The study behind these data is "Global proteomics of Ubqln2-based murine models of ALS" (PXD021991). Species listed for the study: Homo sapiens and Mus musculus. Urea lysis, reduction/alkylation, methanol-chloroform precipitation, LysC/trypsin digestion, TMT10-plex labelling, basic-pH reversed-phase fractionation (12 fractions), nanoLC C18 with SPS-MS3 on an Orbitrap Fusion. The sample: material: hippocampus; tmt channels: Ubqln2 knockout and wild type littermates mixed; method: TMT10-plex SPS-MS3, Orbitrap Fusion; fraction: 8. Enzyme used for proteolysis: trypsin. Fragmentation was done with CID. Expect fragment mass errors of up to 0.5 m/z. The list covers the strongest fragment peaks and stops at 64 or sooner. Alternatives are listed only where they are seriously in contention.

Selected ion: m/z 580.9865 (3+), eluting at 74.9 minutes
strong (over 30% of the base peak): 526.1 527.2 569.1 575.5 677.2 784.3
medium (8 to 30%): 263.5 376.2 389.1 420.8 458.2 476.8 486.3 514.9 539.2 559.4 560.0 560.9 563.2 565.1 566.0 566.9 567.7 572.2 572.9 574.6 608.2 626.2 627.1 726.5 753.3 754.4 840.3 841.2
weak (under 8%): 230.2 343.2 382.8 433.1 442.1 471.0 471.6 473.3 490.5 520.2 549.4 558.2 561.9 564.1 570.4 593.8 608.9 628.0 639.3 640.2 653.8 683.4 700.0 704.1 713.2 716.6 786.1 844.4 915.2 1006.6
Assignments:
- y4++, 263.5
- b1, 343.2
- y3, 389.1
- y7++, 420.8
- y9++, 514.9
- y4, 526.1
- b3, 539.2
- y10++, 558.2
- b10++ or b4-H2O, 608.2
- b4, 626.2
- y5, 639.3
- b11++, 677.2
- b5, 713.2
- b12++, 726.5
- y6, 753.3
- b13++, 784.3
- y7, 840.3
Leading candidate: (tmt)-LPVSSSTSNLHVDR
Assignment confidence: 99%
Lower-ranked matches: none found
Mods: a TMT 6/10/11-plex tag on the N-terminus | Elemental formula: C71[13C]4H126N21[15N]O25 | Calculated monoisotopic mass: 1739.9369 Da | Explained intensity: 30% | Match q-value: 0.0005 | Protein: Tetratricopeptide repeat protein 7B (Ttc7b, E9Q6P5) | Neutral mass: 1739.938 Da | Residues the ladder does not order: P2-V3, S6-T7